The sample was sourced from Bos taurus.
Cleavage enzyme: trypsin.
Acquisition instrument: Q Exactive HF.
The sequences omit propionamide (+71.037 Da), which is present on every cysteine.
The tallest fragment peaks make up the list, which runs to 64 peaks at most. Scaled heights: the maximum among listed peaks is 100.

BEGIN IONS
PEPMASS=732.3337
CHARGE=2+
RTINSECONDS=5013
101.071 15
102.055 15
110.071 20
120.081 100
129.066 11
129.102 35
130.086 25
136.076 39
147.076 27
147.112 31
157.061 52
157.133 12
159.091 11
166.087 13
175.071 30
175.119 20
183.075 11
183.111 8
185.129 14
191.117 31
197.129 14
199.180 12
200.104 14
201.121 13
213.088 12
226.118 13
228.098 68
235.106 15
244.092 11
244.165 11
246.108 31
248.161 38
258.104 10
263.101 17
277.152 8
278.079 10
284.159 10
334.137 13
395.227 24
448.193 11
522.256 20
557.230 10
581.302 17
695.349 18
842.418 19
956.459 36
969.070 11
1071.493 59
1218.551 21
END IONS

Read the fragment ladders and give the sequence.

The precursor ion (m/z 732.3337, charge 2+) has a neutral mass of 1462.653 Da.

y ions: C-terminus first, starting mass water plus a proton (19.018):
y1 147.112: +128.094 = K
y2 248.161: +101.049 = T
y3 395.227: +147.066 = F
y4 581.302: +186.075 = W
y5 695.349: +114.047 = N
y6 842.418: +147.069 = F
y7 956.459: +114.041 = N
y8 1071.493: +115.034 = D
y9 1218.551: +147.058 = F
Last y -> MH+ (whole peptide): 245.11 = residues left unassigned

b ladder as read from the N-terminus, with a proton (1.007) as the base:
b 175.071: +174.064 = a gap consistent with C(+71.04), or S + S
b 246.108: +71.037 = A

Together the steps give {174.064}AFDNFNWFTK, with each open stretch written as its mass.

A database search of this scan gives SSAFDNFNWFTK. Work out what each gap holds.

SS accounts for the 174.064 gap (calc. 174.064).
The whole peptide comes to 1462.652 Da, against 1462.653 measured.

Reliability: near certain, 99%
Interpreted peaks: F immonium = 120.081; y1-H2O = 129.102; y1-NH3 = 130.086; a2 = 147.076; y1 = 147.112; b2-H2O = 157.061; W immonium = 159.091; b2 = 175.071; b3-H2O = 228.098; int FD-CO = 235.106; b3 = 246.108; y2 = 248.161; int FD = 263.101; int AFD = 334.137; y3 = 395.227; y4 = 581.302; y5 = 695.349; y6 = 842.418; y7 = 956.459; y8 = 1071.493; y9 = 1218.551